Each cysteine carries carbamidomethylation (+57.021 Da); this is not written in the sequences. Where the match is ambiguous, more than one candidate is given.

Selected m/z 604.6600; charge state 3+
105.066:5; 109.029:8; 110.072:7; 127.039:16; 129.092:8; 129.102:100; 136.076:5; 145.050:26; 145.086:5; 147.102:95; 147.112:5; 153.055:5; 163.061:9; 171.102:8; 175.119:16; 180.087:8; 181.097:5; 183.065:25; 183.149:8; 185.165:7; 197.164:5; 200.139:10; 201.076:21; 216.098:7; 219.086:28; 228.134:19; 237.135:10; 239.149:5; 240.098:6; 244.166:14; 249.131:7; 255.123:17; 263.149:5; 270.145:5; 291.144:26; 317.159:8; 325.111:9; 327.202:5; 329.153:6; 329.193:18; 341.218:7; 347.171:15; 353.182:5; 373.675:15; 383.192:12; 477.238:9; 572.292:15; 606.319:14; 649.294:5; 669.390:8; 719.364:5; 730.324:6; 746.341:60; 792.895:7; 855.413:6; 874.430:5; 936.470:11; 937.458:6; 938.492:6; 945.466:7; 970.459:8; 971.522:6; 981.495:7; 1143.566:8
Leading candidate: KVINVDPTAKPGDNSTR
Certainty: 0.99
Elemental formula: C76H130N24O27
Monoisotopic mass: 1810.9537 Da
Precursor error: +2.5 ppm
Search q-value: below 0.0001
Taxon: Chlamydomonas reinhardtii
Precursor neutral mass: 1810.958 Da
Labelled peaks: y1 = 175.12 | y4 = 477.24 | y6 = 649.29 | y7 = 746.34 | y7^2 = 373.68 | y8 = 874.43 | y9 = 945.47 | y11 = 1143.57 | y11^2 = 572.29 | y15^2 = 792.90 | b6 = 669.39

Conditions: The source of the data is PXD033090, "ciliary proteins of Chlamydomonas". This one is from Chlamydomonas reinhardtii. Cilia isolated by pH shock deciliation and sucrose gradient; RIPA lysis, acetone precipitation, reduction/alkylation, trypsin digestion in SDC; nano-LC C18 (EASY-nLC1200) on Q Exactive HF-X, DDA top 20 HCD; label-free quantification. Sample details: strain: 21gr (CC-1690, mt+); genotype: wild type; material: cilia. Enzyme used for proteolysis: trypsin. The peptide ions were fragmented by HCD.